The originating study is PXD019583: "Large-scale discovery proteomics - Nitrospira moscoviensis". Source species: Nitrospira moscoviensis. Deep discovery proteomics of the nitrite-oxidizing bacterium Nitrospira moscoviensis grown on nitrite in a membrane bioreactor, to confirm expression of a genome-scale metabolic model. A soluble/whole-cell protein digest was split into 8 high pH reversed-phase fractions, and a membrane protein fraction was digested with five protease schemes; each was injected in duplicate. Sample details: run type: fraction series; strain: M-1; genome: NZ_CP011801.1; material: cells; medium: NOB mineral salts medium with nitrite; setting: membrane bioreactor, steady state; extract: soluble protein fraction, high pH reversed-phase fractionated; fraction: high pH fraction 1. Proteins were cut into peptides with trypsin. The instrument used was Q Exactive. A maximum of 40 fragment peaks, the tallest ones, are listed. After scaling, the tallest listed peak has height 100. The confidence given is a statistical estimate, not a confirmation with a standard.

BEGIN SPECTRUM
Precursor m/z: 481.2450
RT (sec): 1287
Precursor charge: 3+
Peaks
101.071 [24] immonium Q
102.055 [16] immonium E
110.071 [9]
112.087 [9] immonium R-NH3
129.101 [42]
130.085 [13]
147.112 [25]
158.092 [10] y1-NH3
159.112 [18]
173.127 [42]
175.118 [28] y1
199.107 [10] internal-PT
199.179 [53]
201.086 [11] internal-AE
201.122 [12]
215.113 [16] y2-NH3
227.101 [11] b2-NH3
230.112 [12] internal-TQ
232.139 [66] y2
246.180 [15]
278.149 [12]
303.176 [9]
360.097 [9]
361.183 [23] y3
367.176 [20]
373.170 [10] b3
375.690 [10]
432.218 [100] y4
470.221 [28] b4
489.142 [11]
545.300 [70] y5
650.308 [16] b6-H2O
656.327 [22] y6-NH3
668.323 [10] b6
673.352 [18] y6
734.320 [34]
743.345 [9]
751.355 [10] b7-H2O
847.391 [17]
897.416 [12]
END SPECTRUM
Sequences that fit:
#1 KDEPPTTQIAEGR - confident, 99%
Modified residues: none; Formula: C60H100N18O23; Share of listed intensity explained: 58%; Source protein: Uncharacterized protein (NITMOv2_2498, A0A0K2GD89); Taxon: Nitrospira moscoviensis; Residues whose order the peaks leave open: K1-E3, P5-T6